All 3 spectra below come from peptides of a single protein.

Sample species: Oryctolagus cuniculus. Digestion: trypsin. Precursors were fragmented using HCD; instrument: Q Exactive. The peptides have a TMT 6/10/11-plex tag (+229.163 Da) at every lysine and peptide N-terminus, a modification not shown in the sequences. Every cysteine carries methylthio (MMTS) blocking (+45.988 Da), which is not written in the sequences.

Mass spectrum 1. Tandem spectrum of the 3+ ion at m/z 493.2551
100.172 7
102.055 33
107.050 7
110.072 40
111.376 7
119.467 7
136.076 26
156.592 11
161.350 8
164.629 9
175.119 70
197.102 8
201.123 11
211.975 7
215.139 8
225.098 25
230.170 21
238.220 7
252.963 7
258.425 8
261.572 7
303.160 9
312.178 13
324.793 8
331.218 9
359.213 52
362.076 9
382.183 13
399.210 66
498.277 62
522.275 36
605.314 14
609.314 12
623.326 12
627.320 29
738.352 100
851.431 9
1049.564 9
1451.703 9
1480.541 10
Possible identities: {"EYTDLEVSHR": "99%"}
Fragment ions: 102.055 = Imm-E; 110.072 = Imm-H; 136.076 = Imm-Y; 156.592 = y2(2+); 175.119 = y1; 197.102 = int(SH-CO); 225.098 = int(SH); 230.170 = intact tag; 312.178 = y2; 331.218 = a1; 359.213 = b1; 382.183 = y3-NH3; 399.210 = y3; 498.277 = y4; 522.275 = b2; 605.314 = b3-H2O; 609.314 = y5-H2O; 623.326 = b3; 627.320 = y5; 738.352 = b4; 851.431 = b5

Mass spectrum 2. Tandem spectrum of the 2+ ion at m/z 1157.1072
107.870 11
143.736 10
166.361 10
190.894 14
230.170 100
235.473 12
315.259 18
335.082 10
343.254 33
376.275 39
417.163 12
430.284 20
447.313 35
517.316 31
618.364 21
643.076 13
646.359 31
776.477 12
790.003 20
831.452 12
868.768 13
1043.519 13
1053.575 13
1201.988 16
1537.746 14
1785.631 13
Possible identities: {"LSSEPSPDFANYSEIAK": "99%"}
Fragment ions: 230.170 = intact tag; 315.259 = a1; 343.254 = b1; 376.275 = y1; 430.284 = b2; 447.313 = y2; 517.316 = b3; 618.364 = a4; 646.359 = b4; 776.477 = y5; 1053.575 = y7; 1537.746 = b12

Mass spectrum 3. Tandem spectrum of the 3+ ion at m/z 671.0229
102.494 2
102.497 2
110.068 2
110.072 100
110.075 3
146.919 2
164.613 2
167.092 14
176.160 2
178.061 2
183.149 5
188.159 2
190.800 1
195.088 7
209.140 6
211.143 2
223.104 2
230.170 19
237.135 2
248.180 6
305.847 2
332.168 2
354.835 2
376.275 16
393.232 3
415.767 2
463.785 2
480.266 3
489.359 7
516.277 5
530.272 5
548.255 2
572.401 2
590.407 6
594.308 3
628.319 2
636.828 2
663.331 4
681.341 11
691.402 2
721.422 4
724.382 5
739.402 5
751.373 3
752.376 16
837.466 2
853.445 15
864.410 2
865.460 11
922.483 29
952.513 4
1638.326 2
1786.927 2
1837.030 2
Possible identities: {"YSNSALGHVNCTIK": "99%"}
Fragment ions: 110.072 = Imm-H; 167.092 = int(GH-CO); 195.088 = int(GH); 209.140 = int(HV-CO); 230.170 = intact tag; 237.135 = int(HV); 376.275 = y1; 393.232 = b1; 480.266 = b2; 489.359 = y2; 530.272 = b8(2+); 572.401 = y3-H2O; 590.407 = y3; 594.308 = b3; 628.319 = b10-NH3(2+); 636.828 = b10(2+); 663.331 = b4-H2O; 681.341 = b4; 724.382 = a5; 739.402 = y4; 752.376 = b5; 837.466 = a6; 853.445 = y5; 865.460 = b6; 922.483 = b7; 952.513 = y6

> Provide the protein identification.
Reticulon (RTN4, G1T2I5).

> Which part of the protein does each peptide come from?
LSSEPSPDFANYSEIAK (627-643), EYTDLEVSHR (808-817), YSNSALGHVNCTIK (1009-1022).

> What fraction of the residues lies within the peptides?
covered=41; length=1110 residues; coverage=4%